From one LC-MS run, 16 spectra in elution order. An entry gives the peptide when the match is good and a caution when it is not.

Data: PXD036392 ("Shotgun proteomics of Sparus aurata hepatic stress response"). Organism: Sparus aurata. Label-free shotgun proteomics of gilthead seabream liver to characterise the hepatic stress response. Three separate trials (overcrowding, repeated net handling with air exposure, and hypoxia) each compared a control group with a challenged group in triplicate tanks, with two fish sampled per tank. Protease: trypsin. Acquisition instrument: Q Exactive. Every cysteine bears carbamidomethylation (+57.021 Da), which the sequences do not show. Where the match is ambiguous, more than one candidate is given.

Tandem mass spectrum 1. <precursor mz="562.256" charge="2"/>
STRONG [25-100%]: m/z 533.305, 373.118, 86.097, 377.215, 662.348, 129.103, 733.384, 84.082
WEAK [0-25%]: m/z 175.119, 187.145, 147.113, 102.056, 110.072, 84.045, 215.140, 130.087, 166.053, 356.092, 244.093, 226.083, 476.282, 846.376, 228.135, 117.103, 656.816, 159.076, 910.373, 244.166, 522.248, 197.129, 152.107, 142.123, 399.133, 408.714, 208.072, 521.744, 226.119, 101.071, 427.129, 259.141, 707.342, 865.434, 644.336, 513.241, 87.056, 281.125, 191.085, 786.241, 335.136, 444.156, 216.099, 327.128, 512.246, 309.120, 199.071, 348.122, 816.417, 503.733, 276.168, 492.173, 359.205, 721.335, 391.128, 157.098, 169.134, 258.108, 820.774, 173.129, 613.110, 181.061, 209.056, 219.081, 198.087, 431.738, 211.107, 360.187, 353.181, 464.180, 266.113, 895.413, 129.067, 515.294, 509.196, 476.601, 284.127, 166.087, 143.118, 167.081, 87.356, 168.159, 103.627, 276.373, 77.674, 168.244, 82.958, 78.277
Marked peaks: {"84.045": "E-H2O immonium", "87.056": "N immonium", "102.056": "a1", "129.103": "internal-GV-CO", "157.098": "internal-GV", "175.119": "y1", "191.085": "internal-M[Oxidation]A-CO", "216.099": "a2", "219.081": "internal-M[Oxidation]A", "226.083": "b2-H2O", "244.093": "b2", "258.108": "internal-AEG", "259.141": "y2-NH3", "276.168": "y2", "327.128": "b3-CH4SO", "348.122": "internal-M[Oxidation]AE", "359.205": "y3-H2O", "360.187": "y3-NH3", "373.118": "b3-H2O", "377.215": "y3", "391.128": "b3", "444.156": "b4-H2O", "476.282": "y4", "515.294": "y5-H2O", "533.305": "y5", "644.336": "y6-H2O", "662.348": "y6", "733.384": "y7", "816.417": "y8-CH4SO"}
Possible identities:
1) ENM[Oxidation]AEGVTTR (firm)
PTMs: oxidation on M3
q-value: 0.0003
Protein: Protein kinase C (PRKCA, A0A671UE76)

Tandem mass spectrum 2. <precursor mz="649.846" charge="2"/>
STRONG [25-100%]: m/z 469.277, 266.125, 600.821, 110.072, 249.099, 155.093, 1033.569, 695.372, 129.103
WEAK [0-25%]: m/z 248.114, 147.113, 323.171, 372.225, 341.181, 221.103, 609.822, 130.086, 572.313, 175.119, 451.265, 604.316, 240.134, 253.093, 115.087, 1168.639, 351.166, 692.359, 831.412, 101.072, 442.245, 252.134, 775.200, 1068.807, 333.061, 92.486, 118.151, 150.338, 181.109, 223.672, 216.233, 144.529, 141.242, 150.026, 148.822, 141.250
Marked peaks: {"101.072": "Q immonium", "110.072": "H immonium", "129.103": "y1-H2O", "130.086": "y1-NH3", "147.113": "y1", "240.134": "internal-PAA", "248.114": "b2-H2O", "249.099": "b2-NH3", "266.125": "b2", "323.171": "internal-PPQ", "372.225": "y3", "451.265": "y4-H2O", "469.277": "y4", "572.313": "y11-H2O 2+", "604.316": "b6", "695.372": "y6", "1033.569": "y10"}
Possible identities:
1) HQPAAVPEPPQK (good)
PTMs: none
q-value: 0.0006
Protein: Death-associated protein (DAP, A0A671VVP4)

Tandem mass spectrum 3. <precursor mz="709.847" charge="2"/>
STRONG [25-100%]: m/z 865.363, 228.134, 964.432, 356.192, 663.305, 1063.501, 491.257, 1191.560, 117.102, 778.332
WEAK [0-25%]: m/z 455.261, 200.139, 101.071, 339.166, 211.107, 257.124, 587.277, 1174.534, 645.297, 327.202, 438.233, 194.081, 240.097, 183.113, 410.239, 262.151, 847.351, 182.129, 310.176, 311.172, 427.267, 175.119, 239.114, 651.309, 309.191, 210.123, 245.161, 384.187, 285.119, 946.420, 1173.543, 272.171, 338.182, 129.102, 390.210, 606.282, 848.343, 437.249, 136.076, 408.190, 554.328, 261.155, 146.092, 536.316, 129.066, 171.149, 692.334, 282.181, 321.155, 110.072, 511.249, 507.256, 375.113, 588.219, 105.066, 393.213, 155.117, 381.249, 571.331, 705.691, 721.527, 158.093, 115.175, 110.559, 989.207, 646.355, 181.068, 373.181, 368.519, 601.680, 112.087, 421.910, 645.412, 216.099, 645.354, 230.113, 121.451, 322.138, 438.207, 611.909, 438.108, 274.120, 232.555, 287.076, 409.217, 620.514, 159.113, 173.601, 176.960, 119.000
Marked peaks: {"101.071": "Q immonium", "112.087": "R-NH3 immonium", "158.093": "y1-NH3", "175.119": "y1", "200.139": "a2", "210.123": "b2-H2O", "211.107": "b2-NH3", "216.099": "internal-QS", "228.134": "b2", "230.113": "internal-TQ", "257.124": "internal-QQ", "262.151": "y2", "327.202": "internal-QVV", "338.182": "b3-H2O", "339.166": "b3-NH3", "356.192": "b3", "373.181": "y3-NH3", "375.113": "internal-SDGD", "390.210": "y3", "427.267": "a4", "437.249": "b4-H2O", "438.233": "b4-NH3", "455.261": "b4", "491.257": "y4", "536.316": "b5-H2O", "554.328": "b5", "587.277": "y11-H2O 2+", "606.282": "y5", "645.297": "y6-H2O", "651.309": "y12-H2O 2+", "663.305": "y6", "778.332": "y7", "847.351": "y8-H2O", "848.343": "y8-NH3", "865.363": "y8", "946.420": "y9-H2O", "964.432": "y9", "1063.501": "y10", "1173.543": "y11-H2O", "1174.534": "y11-NH3", "1191.560": "y11"}
Possible identities:
1) VQQVVSDGDTQSR (firm)
PTMs: none
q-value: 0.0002
Protein: RRM domain-containing protein (LOC115591047, A0A671TNQ9)

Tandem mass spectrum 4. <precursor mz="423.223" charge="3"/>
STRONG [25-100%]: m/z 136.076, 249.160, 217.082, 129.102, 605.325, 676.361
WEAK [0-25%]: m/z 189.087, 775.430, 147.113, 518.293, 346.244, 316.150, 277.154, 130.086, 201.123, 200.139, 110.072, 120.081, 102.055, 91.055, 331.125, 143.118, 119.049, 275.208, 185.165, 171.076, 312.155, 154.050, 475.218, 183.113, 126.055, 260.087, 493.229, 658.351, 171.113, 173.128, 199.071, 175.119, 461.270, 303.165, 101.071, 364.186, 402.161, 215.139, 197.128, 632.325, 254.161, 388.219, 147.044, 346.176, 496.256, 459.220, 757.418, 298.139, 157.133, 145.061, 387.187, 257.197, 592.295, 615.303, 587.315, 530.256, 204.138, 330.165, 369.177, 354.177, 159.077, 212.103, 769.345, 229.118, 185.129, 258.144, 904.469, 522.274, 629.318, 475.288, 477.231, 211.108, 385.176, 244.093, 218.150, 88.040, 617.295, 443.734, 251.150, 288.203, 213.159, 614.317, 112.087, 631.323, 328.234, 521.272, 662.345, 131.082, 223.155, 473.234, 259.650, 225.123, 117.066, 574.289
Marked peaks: {"88.040": "D immonium", "102.055": "E immonium", "117.066": "internal-SG-CO", "129.102": "y1-H2O", "130.086": "y1-NH3", "131.082": "internal-AS-CO", "136.076": "Y immonium", "143.118": "internal-VA-CO", "145.061": "internal-SG", "147.113": "y1", "159.077": "internal-AS", "171.113": "internal-VA", "173.128": "internal-LS-CO", "183.113": "internal-LS-H2O", "189.087": "internal-SE-CO", "199.071": "internal-SE-H2O", "200.139": "internal-AK", "201.123": "internal-LS", "211.108": "internal-EV-H2O", "217.082": "internal-SE", "229.118": "internal-EV", "244.093": "internal-GDA", "249.160": "a2", "257.197": "y2-H2O", "258.144": "internal-VAS", "259.650": "y5 2+", "260.087": "internal-SGD", "275.208": "y2", "277.154": "b2", "298.139": "internal-SEV-H2O", "303.165": "y6 2+", "312.155": "internal-LSE-H2O", "316.150": "internal-SEV", "328.234": "y3-H2O", "330.165": "internal-LSE", "331.125": "internal-ASGD", "346.176": "b3-H2O", "346.244": "y3", "364.186": "b3", "387.187": "internal-SEVA", "388.219": "y8 2+", "443.734": "y9-H2O 2+", "461.270": "y4", "475.218": "b4-H2O", "493.229": "b4", "496.256": "y10 2+", "518.293": "y5", "574.289": "b5-H2O", "587.315": "y6-H2O", "592.295": "b5", "605.325": "y6", "658.351": "y7-H2O", "676.361": "y7", "757.418": "y8-H2O", "775.430": "y8", "904.469": "y9"}
Possible identities:
1) YLSEVASGDAKK (firm)
PTMs: none
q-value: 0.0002
Protein: Tyrosine 3-monooxygenase/tryptophan 5-monooxygenase activation protein beta (YWHAB, A0A671XKB9)

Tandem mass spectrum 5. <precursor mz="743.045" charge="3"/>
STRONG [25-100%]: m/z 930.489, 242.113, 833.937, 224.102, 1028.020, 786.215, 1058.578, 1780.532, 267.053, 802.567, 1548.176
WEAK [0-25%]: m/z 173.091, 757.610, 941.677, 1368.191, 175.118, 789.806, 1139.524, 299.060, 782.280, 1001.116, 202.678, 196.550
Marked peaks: {"173.091": "b2", "175.118": "y1", "242.113": "b3-H2O", "833.937": "y15 2+", "930.489": "y8", "1028.020": "y19 2+", "1058.578": "y9"}
Possible identities:
1) ATSVSDPSPAQQKPETDTVLR (good)
PTMs: none
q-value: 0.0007
Protein: Extended synaptotagmin 1 (ESYT1, A0A671Y6R8)

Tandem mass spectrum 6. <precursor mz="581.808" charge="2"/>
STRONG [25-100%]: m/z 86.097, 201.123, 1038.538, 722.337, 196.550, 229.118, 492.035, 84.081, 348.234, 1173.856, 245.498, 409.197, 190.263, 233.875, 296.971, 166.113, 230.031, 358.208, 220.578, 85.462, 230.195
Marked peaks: {"84.081": "K-NH3 immonium", "86.097": "L/I immonium", "201.123": "a2", "229.118": "b2", "358.208": "y4", "722.337": "y7"}
Possible identities:
1) EVLVYNSPGGK (good)
PTMs: none
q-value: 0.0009
Protein: Farnesyl pyrophosphate synthase (FDPS, A0A671WL43)

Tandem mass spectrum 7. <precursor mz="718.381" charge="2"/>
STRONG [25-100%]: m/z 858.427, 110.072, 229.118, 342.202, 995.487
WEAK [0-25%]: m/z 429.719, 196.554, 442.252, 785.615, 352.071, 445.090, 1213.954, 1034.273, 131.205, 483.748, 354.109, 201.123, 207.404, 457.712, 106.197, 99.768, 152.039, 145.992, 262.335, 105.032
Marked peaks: {"110.072": "H immonium", "201.123": "a2", "229.118": "b2", "342.202": "b3", "429.719": "y8 2+", "858.427": "y8", "995.487": "y9"}
Possible identities:
1) DLLVHPVTEEGAR (good)
PTMs: none
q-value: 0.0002
Protein: Neutral alpha-glucosidase AB (GANAB, A0A671WPC5)

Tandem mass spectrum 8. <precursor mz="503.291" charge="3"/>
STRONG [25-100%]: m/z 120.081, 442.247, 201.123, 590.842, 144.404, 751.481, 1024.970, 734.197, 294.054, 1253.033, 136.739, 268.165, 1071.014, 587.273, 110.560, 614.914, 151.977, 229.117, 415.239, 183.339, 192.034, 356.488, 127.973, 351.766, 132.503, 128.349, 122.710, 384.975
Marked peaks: {"201.123": "a2", "229.117": "b2", "590.842": "y11 2+", "751.481": "y7"}
Possible identities:
1) IDVASDRPVPAVLR (tentative)

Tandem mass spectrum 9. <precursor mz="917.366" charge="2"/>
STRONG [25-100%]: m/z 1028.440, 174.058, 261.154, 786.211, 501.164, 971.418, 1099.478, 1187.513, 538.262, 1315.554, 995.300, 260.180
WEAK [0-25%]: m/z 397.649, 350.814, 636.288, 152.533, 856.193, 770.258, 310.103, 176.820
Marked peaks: {"174.058": "b1", "261.154": "y2", "501.164": "b4-H2O", "538.262": "y5", "971.418": "y9", "1028.440": "y10", "1099.478": "y11", "1315.554": "y13"}
Possible identities:
1) [Acetyl]-MEDTESAGGNFDGGYNK (good)
PTMs: acetylation on the N-terminus
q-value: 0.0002
Protein: C-type lectin domain family 4 member M-like (LOC115566269, A0A671U7I0)

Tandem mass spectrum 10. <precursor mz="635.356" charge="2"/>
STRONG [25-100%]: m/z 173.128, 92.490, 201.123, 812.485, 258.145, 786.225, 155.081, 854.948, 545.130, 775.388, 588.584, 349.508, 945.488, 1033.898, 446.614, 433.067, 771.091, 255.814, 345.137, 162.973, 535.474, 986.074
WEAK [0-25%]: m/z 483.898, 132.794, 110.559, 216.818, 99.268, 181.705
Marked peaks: {"173.128": "a2", "201.123": "b2", "258.145": "b3", "812.485": "y7"}
Possible identities:
1) SLGAEPLEVNLK (good)
PTMs: none
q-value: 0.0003
Protein: NAD(P) transhydrogenase, mitochondrial (NNT, A0A671Y162)

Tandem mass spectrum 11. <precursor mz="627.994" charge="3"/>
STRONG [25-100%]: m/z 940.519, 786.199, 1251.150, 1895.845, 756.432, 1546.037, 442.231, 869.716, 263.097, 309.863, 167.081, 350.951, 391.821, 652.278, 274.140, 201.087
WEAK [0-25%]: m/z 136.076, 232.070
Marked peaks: {"201.087": "b2", "274.140": "internal-SVS", "756.432": "y7", "940.519": "y9"}
Possible identities:
1) [Acetyl]-ASVSAPSQTAPSPTAALQR (tentative)

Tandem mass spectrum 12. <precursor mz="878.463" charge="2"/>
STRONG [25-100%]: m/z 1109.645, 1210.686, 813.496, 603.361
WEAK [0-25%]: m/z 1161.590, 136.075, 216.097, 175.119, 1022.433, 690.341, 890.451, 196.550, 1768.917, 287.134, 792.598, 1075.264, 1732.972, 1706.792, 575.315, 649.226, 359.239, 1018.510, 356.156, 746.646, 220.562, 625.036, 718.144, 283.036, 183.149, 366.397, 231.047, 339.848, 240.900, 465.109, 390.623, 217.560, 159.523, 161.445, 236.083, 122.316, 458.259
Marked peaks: {"175.119": "y1", "216.097": "b2", "287.134": "b3", "603.361": "y5", "813.496": "y7", "1109.645": "y10", "1210.686": "y11"}
Possible identities:
1) TNACVTPAQPIPAFIR (good)
PTMs: only the fixed ones
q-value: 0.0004
Protein: Arsenite methyltransferase (AS3MT, A0A671TWS0)

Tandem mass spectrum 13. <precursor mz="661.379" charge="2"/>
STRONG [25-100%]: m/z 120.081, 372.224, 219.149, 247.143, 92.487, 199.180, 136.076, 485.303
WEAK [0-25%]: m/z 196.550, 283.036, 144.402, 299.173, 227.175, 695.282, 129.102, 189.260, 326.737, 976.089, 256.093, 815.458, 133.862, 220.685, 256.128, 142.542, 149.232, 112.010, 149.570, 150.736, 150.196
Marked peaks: {"120.081": "F immonium", "129.102": "y1-H2O", "219.149": "a2", "247.143": "b2", "372.224": "y3", "485.303": "y4", "815.458": "y7"}
Possible identities:
1) FVFLTQTLPQK (good)
PTMs: none
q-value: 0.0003

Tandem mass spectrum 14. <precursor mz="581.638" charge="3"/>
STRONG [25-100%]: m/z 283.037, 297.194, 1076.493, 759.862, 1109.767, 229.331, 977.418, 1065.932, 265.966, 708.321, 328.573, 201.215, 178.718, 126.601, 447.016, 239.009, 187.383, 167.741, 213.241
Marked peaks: {"977.418": "y8", "1076.493": "y9"}
Possible identities:
1) VLLQNVVSGMEHNFR (tentative)

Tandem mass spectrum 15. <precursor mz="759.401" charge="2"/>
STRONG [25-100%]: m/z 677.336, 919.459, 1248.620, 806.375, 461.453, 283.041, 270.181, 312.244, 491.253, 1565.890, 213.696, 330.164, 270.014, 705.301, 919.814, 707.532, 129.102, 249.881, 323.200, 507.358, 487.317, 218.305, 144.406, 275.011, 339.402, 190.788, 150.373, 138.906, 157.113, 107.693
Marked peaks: {"129.102": "a2", "270.181": "b3", "330.164": "internal-ITD", "491.253": "y4", "677.336": "y5", "806.375": "y6", "919.459": "y7", "1248.620": "y10"}
Possible identities:
1) GVITDILEWQTSR (good)
PTMs: none
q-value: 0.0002
Protein: acetyl-CoA carboxylase (ACACA, A0A671UZ66)

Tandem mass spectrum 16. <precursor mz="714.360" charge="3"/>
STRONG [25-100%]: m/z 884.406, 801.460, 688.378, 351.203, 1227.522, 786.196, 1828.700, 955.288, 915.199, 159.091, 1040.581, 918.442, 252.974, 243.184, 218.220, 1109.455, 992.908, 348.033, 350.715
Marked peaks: {"159.091": "W immonium", "351.203": "y3", "688.378": "y6", "801.460": "y7", "884.406": "b8", "1227.522": "b11"}
Possible identities:
1) ISGWTHAMPDMIISHLFGK (good)
PTMs: none
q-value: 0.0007
Protein: N-myc downstream regulated 1a (NDRG1, A0A671Y858)